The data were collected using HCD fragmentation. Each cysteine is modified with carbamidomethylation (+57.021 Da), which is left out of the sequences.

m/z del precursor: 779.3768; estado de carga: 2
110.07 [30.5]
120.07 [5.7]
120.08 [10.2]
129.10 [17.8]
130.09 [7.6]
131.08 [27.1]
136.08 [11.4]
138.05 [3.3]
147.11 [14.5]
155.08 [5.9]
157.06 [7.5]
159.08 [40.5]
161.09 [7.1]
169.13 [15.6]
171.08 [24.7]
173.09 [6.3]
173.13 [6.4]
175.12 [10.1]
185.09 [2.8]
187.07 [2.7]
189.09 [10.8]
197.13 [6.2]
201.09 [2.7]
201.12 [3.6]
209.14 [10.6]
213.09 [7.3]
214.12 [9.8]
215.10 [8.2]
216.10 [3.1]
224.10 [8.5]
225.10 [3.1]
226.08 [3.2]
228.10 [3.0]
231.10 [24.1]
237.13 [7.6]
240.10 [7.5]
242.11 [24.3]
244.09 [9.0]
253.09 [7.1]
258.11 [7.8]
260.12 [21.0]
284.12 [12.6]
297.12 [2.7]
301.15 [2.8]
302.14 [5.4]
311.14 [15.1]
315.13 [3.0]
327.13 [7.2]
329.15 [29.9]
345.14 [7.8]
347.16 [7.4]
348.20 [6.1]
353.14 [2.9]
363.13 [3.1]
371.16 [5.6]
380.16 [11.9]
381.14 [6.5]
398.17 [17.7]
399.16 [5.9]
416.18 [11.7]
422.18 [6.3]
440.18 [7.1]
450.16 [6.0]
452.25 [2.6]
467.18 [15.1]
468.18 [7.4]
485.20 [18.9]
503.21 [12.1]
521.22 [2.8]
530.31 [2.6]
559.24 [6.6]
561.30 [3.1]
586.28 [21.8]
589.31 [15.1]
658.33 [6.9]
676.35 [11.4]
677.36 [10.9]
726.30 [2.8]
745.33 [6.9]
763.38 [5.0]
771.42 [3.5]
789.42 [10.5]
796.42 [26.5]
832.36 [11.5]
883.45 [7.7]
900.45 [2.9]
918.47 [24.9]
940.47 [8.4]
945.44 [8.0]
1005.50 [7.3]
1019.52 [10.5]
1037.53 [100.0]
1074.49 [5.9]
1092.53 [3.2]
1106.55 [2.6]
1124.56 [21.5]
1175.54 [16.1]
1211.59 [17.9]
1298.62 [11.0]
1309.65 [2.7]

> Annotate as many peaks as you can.
120.07 = y1 +T, 586.28 = y5, 796.42 = y7 +PL, 883.45 = y8 +S, 940.47 = y9 +G, 1037.53 = y10 +P, 1124.56 = y11 +S, 1211.59 = y12 +S, 1298.62 = y13 +S, 159.08 = b2 +SA, 260.12 = b3 +T, 347.16 = b4 +S, 521.22 = b6 +SS, 1309.65 = b14, 231.10 = y2-H2O, 1019.52 = y10-H2O, 1106.55 = y11-H2O, 242.11 = b3-H2O, 329.15 = b4-H2O, 416.18 = b5-H2O, 503.21 = b6-H2O, 131.08 = a2, 155.08 = internal PG, 161.09 = internal TS-CO, 171.08 = internal TS-H2O, 173.09 = internal AT, 173.13 = internal SL-CO, 185.09 = internal SP, 189.09 = internal TS, 201.12 = internal SL, 225.10 = internal HS, 348.20 = internal PLH, 452.25 = internal PGSPL, 589.31 = internal PGSPLH, 677.36 = internal PLHSLE, 110.07 = imm. H

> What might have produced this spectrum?
SATSSSPGSPLHSLET (0.85) / SATSSSPGSPIHSLET (0.10)

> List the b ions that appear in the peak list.
b2, b3, b4, b6 and b14.

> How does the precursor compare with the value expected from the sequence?
Theoretical m/z 779.3732; mass error +4.6 ppm.

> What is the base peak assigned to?
The ion y10 accounts for m/z 1037.53: the last 10 residues (PGSPLHSLET), charge 1+.

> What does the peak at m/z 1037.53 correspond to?
m/z 1037.53 represents y10, namely the last 10 residues (PGSPLHSLET), charge 1+.